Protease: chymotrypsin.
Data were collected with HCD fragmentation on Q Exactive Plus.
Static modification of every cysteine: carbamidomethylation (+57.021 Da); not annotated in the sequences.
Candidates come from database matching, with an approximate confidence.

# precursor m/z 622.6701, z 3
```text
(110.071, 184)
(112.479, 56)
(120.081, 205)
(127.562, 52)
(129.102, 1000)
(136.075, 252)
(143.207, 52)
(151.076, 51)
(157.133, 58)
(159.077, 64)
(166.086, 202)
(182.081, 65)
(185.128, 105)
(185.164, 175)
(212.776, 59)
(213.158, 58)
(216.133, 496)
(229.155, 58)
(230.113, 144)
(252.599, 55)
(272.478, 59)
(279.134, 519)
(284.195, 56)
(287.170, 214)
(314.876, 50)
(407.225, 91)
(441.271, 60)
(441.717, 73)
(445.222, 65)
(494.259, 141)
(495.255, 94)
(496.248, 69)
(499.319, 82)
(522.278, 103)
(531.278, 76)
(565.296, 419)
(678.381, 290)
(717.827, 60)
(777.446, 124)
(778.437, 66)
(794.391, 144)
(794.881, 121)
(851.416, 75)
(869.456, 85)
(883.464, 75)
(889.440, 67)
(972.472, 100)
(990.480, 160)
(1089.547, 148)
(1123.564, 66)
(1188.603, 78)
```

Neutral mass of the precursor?
The value is 1864.988 Da, the product of (m/z − 1.00728) and 3.

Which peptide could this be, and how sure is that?
#1 IAKFQGEDTVVIASKPY [99%]

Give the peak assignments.
y2 at 279.13, y5 at 565.30, y6 at 678.38, immonium Y at 136.08, int ASK at 287.17, immonium F at 120.08, b9 at 990.48, b10 at 1089.55, y4 at 494.26, y7 at 777.45, b2 at 185.13, b9-H2O at 972.47, y3 at 407.23, b11 at 1188.60, b8 at 889.44, y1 at 182.08, b8^2 at 445.22, a2 at 157.13, int VIA at 284.20